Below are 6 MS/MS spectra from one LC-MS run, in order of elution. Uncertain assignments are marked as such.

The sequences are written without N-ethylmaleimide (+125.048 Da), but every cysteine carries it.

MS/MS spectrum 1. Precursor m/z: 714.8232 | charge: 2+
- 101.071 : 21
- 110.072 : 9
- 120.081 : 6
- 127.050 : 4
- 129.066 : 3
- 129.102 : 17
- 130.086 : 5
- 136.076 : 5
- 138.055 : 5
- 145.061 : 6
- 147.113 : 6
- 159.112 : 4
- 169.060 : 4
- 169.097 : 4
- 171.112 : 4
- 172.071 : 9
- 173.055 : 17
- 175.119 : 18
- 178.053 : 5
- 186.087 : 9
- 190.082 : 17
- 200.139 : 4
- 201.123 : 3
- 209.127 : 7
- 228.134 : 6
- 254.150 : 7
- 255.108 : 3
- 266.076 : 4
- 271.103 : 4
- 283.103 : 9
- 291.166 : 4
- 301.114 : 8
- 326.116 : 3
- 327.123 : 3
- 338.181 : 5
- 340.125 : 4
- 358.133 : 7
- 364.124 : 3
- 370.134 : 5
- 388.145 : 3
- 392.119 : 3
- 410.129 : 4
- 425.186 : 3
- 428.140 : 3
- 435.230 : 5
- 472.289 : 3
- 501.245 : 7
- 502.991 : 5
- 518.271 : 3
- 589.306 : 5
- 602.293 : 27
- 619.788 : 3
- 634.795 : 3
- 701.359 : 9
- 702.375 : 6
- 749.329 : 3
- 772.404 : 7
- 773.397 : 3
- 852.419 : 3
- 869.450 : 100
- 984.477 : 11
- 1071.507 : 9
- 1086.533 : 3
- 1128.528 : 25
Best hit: N[+0.9840]GQGSDPAVTYYR
P(correct): 0.95
Backbone bonds with an ion: 11 of 12
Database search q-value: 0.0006
Neutral mass: 1427.632 Da
Stretches of unproven order: N1-G2
Assignments: 175.119 [y1]; 338.181 [y2]; 501.245 [y3]; 602.293 [y4]; 701.359 [y5]; 772.404 [y6]; 869.450 [y7]; 435.230 [y7^2]; 984.477 [y8]; 1071.507 [y9]; 1128.528 [y10]; 173.055 [b2]; 301.114 [b3]; 358.133 [b4]; 852.419 [y7-17]; 619.788 [y11-18^2]; 283.103 [b3-18]; 340.125 [b4-18]; 428.140 [b5-17]; 145.061 [a2]; 169.097 [PA internal]; 171.112 [AV internal]; 186.087 [GQ internal]; 201.123 [VT internal]; 388.145 [QGSD internal]; 101.071 [Q immonium]; 136.076 [Y immonium]

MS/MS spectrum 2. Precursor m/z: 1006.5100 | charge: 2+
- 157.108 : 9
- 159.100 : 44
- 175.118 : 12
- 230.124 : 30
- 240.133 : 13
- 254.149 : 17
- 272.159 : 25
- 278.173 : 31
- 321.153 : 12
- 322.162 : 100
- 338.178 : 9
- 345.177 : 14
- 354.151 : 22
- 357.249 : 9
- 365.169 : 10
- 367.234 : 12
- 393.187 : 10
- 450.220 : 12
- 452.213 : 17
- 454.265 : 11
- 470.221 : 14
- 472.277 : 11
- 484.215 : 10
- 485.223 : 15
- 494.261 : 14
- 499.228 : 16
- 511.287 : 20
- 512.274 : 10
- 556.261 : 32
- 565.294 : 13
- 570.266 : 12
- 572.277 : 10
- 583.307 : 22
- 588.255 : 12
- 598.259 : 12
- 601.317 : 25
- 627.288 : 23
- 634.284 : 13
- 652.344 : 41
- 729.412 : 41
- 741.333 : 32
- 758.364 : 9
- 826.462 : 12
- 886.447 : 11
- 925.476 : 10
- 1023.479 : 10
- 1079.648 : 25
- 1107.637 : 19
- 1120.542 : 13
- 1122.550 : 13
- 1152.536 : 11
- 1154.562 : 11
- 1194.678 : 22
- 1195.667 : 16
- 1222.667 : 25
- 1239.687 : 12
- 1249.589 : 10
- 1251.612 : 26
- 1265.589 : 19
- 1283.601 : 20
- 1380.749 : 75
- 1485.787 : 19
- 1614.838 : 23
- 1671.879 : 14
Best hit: unassigned
Neutral mass: 2011.005 Da

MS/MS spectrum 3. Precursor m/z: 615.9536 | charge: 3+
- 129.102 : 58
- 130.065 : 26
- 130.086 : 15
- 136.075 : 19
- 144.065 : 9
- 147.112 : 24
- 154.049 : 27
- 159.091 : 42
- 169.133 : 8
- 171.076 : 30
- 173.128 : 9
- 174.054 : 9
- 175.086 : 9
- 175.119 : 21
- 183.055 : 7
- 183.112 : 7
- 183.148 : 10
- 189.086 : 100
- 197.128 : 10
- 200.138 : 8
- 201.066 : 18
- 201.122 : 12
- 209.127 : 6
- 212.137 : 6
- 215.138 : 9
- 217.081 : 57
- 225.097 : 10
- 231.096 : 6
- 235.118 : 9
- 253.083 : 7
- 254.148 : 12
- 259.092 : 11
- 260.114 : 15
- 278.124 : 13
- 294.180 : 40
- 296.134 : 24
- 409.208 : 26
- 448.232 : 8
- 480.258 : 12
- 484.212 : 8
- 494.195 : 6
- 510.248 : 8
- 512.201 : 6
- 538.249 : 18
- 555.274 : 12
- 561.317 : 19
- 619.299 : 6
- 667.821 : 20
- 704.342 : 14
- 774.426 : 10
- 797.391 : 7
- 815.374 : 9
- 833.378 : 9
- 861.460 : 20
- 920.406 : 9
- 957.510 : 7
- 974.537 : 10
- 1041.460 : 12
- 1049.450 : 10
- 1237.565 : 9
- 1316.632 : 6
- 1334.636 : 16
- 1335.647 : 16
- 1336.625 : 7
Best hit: SEASHPPVDEW[+31.9898]VWFK
P(correct): 0.85
Backbone bonds with an ion: 9 of 14
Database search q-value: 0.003
Neutral mass: 1844.839 Da
Stretches of unproven order: S1-E2, A3-H5, P7-V8, W11-V12
Assignments: 147.112 [y1]; 294.180 [y2]; 480.258 [y3]; 797.391 [y5]; 1041.460 [y7]; 1237.565 [y9]; 619.299 [y9^2]; 1334.636 [y10]; 667.821 [y10^2]; 815.374 [y13^2]; 217.081 [b2]; 512.201 [b5]; 920.406 [b9]; 1049.450 [b10]; 129.102 [y1-18]; 130.086 [y1-17]; 561.317 [y4-18]; 1316.632 [y10-18]; 494.195 [b5-18]; 189.086 [a2]; 484.212 [a5]; 169.133 [PV-28 internal]; 197.128 [PV internal]; 225.097 [SH internal]; 235.118 [HP internal]; 278.124 [ASH-18 internal]; 296.134 [ASH internal]; 409.208 [PPVD internal]; 538.249 [PPVDE internal]; 159.091 [W immonium]; 1335.647 [y10 isotope]

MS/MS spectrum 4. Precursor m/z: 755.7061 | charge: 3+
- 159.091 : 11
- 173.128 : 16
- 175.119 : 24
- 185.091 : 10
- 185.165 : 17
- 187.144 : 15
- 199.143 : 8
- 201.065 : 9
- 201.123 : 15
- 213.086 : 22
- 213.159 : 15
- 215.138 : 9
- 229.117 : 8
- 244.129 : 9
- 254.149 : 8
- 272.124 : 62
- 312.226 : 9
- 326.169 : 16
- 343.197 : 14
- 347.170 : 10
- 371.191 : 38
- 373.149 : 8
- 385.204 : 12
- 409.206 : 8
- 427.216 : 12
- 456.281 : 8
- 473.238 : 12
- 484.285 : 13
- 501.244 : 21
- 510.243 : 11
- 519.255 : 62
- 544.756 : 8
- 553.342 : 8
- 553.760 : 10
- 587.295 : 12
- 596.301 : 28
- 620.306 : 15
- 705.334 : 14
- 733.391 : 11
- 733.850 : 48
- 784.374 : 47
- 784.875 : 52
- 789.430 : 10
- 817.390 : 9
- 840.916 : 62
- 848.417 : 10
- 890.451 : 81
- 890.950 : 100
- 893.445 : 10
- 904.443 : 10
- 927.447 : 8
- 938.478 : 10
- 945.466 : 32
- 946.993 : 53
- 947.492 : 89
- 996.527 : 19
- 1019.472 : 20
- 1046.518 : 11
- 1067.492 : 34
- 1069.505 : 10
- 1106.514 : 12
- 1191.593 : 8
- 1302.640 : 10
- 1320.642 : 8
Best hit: DDFRKELDSITPDITPGW[+31.9898]K
P(correct): 0.90
Backbone bonds with an ion: 9 of 18
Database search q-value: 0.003
Neutral mass: 2264.096 Da
Stretches of unproven order: D1-L7, P16-K19
Assignments: 519.255 [y4]; 620.306 [y5]; 733.391 [y6]; 848.417 [y7]; 945.466 [y8]; 473.238 [y8^2]; 1046.518 [y9]; 904.443 [b7]; 1019.472 [b8]; 510.243 [b8^2]; 1106.514 [b9]; 553.760 [b9^2]; 1320.642 [b11]; 347.170 [y2-18]; 501.244 [b8-18^2]; 544.756 [b9-18^2]; 1302.640 [b11-18]; 326.169 [PDI internal]; 373.149 [PGW[+31.9898] internal]; 427.216 [ITPD internal]; 159.091 [W immonium]

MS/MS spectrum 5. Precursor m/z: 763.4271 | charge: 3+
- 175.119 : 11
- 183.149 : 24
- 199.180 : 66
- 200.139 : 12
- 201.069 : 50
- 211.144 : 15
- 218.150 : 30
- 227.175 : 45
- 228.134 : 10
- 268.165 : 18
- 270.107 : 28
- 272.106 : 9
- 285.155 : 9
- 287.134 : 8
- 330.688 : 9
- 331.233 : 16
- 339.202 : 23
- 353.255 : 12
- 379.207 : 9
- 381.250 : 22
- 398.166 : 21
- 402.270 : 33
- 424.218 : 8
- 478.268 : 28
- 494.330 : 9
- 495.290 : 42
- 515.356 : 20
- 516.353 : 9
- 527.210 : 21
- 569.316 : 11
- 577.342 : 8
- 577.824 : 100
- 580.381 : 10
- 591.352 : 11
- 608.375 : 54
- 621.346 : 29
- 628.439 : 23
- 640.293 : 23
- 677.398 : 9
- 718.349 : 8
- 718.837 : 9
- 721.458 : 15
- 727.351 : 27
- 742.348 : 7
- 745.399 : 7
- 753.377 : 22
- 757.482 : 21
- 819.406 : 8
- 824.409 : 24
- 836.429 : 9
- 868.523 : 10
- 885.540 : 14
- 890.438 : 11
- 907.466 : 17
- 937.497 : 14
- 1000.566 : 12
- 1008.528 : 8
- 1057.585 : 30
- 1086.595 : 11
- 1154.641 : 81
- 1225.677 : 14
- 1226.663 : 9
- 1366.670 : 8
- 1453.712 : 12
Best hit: LLPIGLNICAPGDQELIALAK picked at isotope +1
P(correct): 0.90
Backbone bonds with an ion: 14 of 20
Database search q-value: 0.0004
Neutral mass: 2287.259 Da (M+1 peak)
Stretches of unproven order: P3-G5, L6-N7, I8-C9, A20-K21
Assignments: 218.150 [y2]; 331.233 [y3]; 402.270 [y4]; 515.356 [y5]; 628.439 [y6]; 757.482 [y7]; 885.540 [y8]; 1000.566 [y9]; 1057.585 [y10]; 1154.641 [y11]; 577.824 [y11^2]; 1225.677 [y12]; 227.175 [b2]; 494.330 [b5]; 721.458 [b7]; 200.139 [y2-18]; 569.316 [y11-17^2]; 199.180 [a2]; 183.149 [LP-28 internal]; 211.144 [LP internal]; 228.134 [LN internal]; 268.165 [PIG internal]; 270.107 [PGD internal]; 285.155 [GLN internal]; 381.250 [LPIG internal]; 398.166 [PGDQ internal]; 495.290 [PIGLN internal]; 527.210 [PGDQE internal]; 608.375 [PIGLNI internal]; 640.293 [PGDQEL internal]

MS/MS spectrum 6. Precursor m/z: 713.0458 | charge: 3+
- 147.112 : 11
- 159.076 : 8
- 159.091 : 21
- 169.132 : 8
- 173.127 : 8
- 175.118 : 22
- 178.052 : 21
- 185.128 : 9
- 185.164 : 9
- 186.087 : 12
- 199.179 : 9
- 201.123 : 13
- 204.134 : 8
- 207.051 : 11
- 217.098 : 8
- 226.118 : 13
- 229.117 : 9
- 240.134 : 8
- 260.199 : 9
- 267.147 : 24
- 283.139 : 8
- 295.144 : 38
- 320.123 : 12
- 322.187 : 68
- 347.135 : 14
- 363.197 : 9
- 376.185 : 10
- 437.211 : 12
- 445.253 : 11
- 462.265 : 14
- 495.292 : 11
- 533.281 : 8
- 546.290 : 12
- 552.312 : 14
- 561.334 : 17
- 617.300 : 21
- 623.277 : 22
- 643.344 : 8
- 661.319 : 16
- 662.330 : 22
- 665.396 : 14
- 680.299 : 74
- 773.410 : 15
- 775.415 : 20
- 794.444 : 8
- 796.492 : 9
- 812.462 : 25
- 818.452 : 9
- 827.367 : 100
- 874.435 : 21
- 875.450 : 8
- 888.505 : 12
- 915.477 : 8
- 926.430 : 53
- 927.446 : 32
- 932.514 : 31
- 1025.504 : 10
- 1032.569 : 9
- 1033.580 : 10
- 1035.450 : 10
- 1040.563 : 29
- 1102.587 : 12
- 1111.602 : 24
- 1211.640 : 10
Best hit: IGPQVGLFLDAVVFGGEDFR picked at isotope +1
P(correct): 0.99
Backbone bonds with an ion: 13 of 19
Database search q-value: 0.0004
Neutral mass: 2136.116 Da (M+1 peak)
Stretches of unproven order: I1-V5, L9-D10, G16-E17
Assignments: 175.118 [y1]; 322.187 [y2]; 437.211 [y3]; 623.277 [y5]; 680.299 [y6]; 827.367 [y7]; 926.430 [y8]; 1025.504 [y9]; 495.292 [b5]; 552.312 [b6]; 665.396 [b7]; 812.462 [b8]; 1040.563 [b10]; 1111.602 [b11]; 794.444 [b8-18]; 201.123 [LD-28 internal]; 226.118 [PQ internal]; 229.117 [LD internal]; 283.139 [GPQ internal]; 376.185 [FLD internal]

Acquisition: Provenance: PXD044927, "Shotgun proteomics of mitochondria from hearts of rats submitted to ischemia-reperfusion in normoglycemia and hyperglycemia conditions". In terms of species, the sample is from Rattus norvegicus. Study of how hyperglycemia affects heart sensitivity to ischemia-reperfusion. Isolated rat hearts were perfused ex vivo with normoglycemic or hyperglycemic Krebs-Henseleit buffer and submitted to ischemia-reperfusion, and cardiac mitochondria were analysed by label-free shotgun proteomics. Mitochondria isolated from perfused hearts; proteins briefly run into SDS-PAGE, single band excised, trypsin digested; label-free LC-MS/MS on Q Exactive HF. The protein sample was treated with trypsin for digestion. Measured on Q Exactive HF.